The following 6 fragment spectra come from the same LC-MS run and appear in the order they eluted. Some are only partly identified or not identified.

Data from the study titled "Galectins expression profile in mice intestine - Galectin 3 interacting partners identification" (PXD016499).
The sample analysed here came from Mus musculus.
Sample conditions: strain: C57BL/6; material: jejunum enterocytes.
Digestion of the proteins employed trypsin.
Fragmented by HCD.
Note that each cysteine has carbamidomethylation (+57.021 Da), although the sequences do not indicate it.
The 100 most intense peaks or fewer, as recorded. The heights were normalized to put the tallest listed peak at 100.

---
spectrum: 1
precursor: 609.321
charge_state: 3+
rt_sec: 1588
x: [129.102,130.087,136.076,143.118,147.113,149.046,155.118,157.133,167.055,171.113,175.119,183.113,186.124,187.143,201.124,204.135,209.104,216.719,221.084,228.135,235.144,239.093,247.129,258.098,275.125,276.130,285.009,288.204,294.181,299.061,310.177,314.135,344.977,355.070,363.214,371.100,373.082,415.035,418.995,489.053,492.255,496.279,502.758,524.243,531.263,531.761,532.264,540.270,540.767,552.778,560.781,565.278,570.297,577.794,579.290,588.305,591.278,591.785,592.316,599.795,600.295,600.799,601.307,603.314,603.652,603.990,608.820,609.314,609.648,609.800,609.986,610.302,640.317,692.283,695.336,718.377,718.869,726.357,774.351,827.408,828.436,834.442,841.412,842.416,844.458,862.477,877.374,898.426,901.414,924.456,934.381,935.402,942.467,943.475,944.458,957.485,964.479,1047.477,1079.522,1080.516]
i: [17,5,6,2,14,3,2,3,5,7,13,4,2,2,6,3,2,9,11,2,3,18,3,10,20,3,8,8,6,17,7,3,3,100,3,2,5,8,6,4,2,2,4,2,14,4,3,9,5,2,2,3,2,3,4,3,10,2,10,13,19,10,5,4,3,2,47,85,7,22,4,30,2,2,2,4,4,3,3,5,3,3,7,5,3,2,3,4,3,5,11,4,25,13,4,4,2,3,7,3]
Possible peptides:
1. (+26.02)-VGAHTLGTVHTHSAHFK	uncertain
Identified fragments: {"129.102": "y1-H2O", "147.113": "y1", "294.181": "y2", "130.087": "y1-NH3", "827.408": "y7", "183.113": "b2", "718.377": "y13^2", "603.314": "precursor-H2O^3", "844.458": "b9-H2O", "726.357": "y6", "603.652": "precursor-H2O^3+i", "862.477": "b9", "964.479": "y8", "155.118": "a2", "492.255": "b5", "603.990": "precursor-H2O^3+2i"}

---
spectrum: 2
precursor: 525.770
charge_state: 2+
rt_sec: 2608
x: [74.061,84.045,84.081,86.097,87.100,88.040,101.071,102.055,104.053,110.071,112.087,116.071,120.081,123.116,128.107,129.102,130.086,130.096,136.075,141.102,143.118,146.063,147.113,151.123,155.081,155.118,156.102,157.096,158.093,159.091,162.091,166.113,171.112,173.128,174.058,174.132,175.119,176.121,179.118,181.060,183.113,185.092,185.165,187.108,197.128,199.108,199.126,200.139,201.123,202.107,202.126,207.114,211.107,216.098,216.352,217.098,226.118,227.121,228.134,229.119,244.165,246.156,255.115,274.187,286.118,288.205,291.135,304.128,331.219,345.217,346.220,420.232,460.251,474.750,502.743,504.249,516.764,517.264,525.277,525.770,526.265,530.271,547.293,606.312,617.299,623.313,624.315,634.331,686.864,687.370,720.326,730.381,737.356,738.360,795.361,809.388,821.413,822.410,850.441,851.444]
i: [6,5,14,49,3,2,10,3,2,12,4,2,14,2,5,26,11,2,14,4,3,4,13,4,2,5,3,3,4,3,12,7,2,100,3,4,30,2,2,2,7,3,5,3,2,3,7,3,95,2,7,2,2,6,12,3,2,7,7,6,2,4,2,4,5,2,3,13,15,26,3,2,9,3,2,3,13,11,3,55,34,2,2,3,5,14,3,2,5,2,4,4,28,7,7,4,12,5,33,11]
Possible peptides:
1. (+42.01)-FNISTDRR	uncertain
Identified fragments: {"525.770": "precursor^2", "86.097": "immonium L/I", "175.119": "y1", "331.219": "y2", "120.081": "immonium F", "516.764": "precursor-H2O^2", "304.128": "b2", "162.091": "a1", "517.264": "precursor-H2O^2+i", "74.061": "immonium T", "617.299": "y5-NH3", "286.118": "b2-H2O", "730.381": "y6-NH3", "112.087": "immonium R-NH3", "158.093": "y1-NH3", "720.326": "b6", "87.100": "immonium L/I+i", "504.249": "b4", "88.040": "immonium D", "634.331": "y5", "176.121": "y1+i", "530.271": "y4-NH3", "547.293": "y4"}

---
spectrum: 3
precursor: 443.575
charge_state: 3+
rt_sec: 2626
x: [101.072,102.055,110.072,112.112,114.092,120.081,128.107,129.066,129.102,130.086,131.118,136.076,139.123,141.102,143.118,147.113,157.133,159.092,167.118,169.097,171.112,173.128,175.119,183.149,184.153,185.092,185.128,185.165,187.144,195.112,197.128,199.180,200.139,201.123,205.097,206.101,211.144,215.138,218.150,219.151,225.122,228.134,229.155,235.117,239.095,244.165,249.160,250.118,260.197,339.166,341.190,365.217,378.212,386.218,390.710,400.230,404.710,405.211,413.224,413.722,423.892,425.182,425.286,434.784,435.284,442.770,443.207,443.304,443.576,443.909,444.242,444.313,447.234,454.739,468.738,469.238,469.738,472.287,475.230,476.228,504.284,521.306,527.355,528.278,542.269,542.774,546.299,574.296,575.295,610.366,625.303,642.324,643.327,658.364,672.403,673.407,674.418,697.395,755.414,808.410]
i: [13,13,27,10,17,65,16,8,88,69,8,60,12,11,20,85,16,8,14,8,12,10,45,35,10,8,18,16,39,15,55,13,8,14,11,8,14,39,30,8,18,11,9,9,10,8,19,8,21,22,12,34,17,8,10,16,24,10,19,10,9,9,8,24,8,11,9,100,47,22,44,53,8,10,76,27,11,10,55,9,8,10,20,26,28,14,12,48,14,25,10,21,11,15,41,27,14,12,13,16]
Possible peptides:
1. (+26.02)-RYEVPHQFVK	favoured
Identified fragments: {"129.102": "y1-H2O", "147.113": "y1", "468.738": "b7^2", "130.086": "y1-NH3", "120.081": "immonium F", "136.076": "immonium Y", "475.230": "b3", "197.128": "y3^2", "574.296": "b4", "443.576": "precursor^3", "542.269": "b8^2", "110.072": "immonium H", "469.238": "b7^2+i", "404.710": "b6^2", "443.909": "precursor^3+i", "378.212": "y6^2", "808.410": "b6", "658.364": "y5", "575.295": "b4+i", "542.774": "b8^2+i", "755.414": "y6", "101.072": "immonium Q", "102.055": "immonium E", "546.299": "a4", "469.738": "b7^2+2i", "521.306": "y4", "405.211": "b6^2+i", "229.155": "y2-NH3", "447.234": "a3", "504.284": "y4-NH3"}

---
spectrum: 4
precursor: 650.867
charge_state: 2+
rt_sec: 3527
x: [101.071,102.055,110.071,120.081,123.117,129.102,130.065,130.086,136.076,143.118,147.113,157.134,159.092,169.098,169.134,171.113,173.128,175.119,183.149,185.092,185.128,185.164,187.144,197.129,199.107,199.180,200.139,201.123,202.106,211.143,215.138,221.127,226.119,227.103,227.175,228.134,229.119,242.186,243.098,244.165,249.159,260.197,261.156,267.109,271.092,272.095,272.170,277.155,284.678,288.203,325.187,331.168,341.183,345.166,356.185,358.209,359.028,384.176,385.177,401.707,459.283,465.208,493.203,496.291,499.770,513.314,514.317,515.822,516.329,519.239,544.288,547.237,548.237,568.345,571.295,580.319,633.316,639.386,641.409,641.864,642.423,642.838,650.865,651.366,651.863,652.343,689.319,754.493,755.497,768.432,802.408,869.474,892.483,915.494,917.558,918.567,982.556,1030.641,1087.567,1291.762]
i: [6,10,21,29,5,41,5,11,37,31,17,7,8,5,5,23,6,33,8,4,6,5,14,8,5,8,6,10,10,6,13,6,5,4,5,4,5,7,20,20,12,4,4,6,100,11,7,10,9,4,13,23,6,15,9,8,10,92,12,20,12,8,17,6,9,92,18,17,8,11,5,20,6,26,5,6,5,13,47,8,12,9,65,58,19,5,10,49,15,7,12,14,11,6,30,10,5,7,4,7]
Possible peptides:
1. (+26.02)-EDLYLKPIQR	probable
Taxon: Mus musculus
Identified fragments: {"271.092": "b2", "513.314": "y4", "384.176": "b3", "650.865": "precursor^2", "651.366": "precursor^2+i", "754.493": "y6", "641.409": "y5", "136.076": "immonium Y", "175.119": "y1", "917.558": "y7", "547.237": "b4", "243.098": "a2", "651.863": "precursor^2+2i", "514.317": "y4+i", "515.822": "y8^2", "755.497": "y6+i", "385.177": "b3+i", "459.283": "y7^2", "249.159": "int(LY-CO)", "272.095": "b2+i", "918.567": "y7+i", "277.155": "int(LY)", "201.123": "int(DL-CO)", "102.055": "immonium E", "356.185": "a3", "641.864": "precursor-H2O^2", "516.329": "y8^2+i", "183.149": "int(PI-CO)", "242.186": "int(LK)", "1030.641": "y8", "101.071": "immonium Q", "496.291": "y4-NH3", "548.237": "b4+i", "211.143": "int(PI)", "229.119": "int(DL)"}

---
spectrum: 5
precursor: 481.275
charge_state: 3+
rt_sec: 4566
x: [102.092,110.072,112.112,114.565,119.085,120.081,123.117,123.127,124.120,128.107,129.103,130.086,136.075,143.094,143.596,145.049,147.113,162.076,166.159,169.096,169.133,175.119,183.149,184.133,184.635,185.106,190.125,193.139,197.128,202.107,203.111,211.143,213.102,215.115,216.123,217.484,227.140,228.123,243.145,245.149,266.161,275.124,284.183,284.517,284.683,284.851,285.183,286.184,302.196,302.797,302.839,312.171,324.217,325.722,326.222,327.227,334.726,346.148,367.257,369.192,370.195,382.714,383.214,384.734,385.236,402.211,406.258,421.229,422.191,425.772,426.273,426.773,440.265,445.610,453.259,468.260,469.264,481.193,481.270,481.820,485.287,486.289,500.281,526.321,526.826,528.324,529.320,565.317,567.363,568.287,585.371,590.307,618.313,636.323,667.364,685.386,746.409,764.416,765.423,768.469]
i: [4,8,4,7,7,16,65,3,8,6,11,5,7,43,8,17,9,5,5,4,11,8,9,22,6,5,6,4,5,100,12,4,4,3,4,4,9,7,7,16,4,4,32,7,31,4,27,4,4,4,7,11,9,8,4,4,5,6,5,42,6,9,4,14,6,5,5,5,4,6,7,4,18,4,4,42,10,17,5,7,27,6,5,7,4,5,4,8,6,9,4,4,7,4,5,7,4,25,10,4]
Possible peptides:
1. (+26.02)-VWGVPIPVFHHK	probable
Taxon: Mus musculus
Identified fragments: {"369.192": "b3", "468.260": "b4", "764.416": "y6", "440.265": "a4", "120.081": "immonium F", "129.103": "y1-H2O", "312.171": "b2", "765.423": "y6+i", "469.264": "b4+i", "382.714": "y6^2", "147.113": "y1", "110.072": "immonium H", "565.317": "b5", "618.313": "int(PVFHH)", "370.195": "b3+i", "421.229": "y3", "130.086": "y1-NH3", "667.364": "y5", "266.161": "y2-H2O", "383.214": "y6^2+i", "422.191": "int(FHH)"}

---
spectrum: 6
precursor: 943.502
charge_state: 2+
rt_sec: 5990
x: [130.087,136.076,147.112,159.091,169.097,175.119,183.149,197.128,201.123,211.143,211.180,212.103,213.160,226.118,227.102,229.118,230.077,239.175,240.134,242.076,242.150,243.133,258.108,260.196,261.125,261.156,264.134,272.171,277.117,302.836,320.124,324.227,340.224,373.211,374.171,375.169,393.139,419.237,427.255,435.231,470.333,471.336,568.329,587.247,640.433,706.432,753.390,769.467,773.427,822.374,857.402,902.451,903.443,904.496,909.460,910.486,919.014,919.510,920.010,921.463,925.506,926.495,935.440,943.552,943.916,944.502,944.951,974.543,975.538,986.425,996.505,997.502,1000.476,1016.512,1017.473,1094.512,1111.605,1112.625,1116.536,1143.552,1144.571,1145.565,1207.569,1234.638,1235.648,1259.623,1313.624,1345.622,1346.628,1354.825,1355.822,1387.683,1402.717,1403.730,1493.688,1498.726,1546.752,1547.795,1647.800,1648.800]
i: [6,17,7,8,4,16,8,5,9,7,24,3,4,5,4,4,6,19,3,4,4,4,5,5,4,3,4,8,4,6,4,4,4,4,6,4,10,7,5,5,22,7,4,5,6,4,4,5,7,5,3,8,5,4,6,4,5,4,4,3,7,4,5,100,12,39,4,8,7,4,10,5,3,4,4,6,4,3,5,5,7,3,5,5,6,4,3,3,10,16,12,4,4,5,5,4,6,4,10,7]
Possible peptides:
1. (+26.02)-VLTSGCDSSALEGLPLIK	probable
Taxon: Mus musculus
Identified fragments: {"211.180": "a2", "470.333": "y4", "239.175": "b2", "1647.800": "y16", "147.112": "y1", "471.336": "y4+i", "1648.800": "y16+i", "130.087": "y1-NH3", "640.433": "y6", "1546.752": "y15", "1403.730": "y13+i", "427.255": "b4", "769.467": "y7", "260.196": "y2", "340.224": "b3", "1402.717": "y13", "324.227": "int(LPL)", "986.425": "b10-H2O"}